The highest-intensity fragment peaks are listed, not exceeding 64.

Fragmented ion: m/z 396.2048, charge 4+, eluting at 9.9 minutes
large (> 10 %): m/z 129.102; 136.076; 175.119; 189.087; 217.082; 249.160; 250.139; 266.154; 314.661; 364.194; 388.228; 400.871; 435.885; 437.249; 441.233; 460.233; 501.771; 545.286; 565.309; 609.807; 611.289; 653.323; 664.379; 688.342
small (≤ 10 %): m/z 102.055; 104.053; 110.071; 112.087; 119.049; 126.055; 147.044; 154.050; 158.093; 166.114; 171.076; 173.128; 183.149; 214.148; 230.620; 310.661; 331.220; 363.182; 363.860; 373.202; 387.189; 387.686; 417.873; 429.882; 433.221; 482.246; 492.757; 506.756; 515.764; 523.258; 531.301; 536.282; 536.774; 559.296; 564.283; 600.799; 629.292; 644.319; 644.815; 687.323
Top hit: YISESEKVDAERR
Chance of being right: 0.99
Modifications: none
Chemical formula: C66H108N20O25
Precursor mass error: +6.7 ppm
Explained intensity: 61%
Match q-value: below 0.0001
Observed mass: 1580.790 Da
Order taken from the database: Y1-I2, V8-D9, A10-E11
Ions assigned: imm(E) at 102.055; imm(R-NH3) at 112.087; imm(Y) at 136.076; y1-NH3 at 158.093; y2++ at 166.114; y1 at 175.119; SE-CO internal at 189.087; SE internal at 217.082; a2 at 249.160; y4++ at 266.154; y5-H2O++ at 314.661; y2 at 331.220; y9+++ at 363.860; y6-H2O++ at 364.194; y6++ at 373.202; y11+++ at 435.885; y7++ at 437.249; y8++ at 501.771; y4 at 531.301; y9-H2O++ at 536.282; y9-NH3++ at 536.774; y9++ at 545.286; y10-H2O++ at 600.799; y10++ at 609.807; y11-H2O++ at 644.319; y11-NH3++ at 644.815; y11++ at 653.323

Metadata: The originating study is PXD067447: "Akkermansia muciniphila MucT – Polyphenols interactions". Source species: Akkermansia muciniphila ATCC BAA-835. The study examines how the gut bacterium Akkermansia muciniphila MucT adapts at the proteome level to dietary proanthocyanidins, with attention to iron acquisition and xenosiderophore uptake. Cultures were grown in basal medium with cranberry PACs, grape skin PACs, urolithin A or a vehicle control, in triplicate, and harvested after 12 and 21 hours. Experimental condition: strain: MucT (ATCC BAA-835); material: cells; medium: basal medium; treatment: vehicle control; time: 21 h. Proteins were subjected to digestion with trypsin. Data were collected with HCD fragmentation on Orbitrap Exploris 480.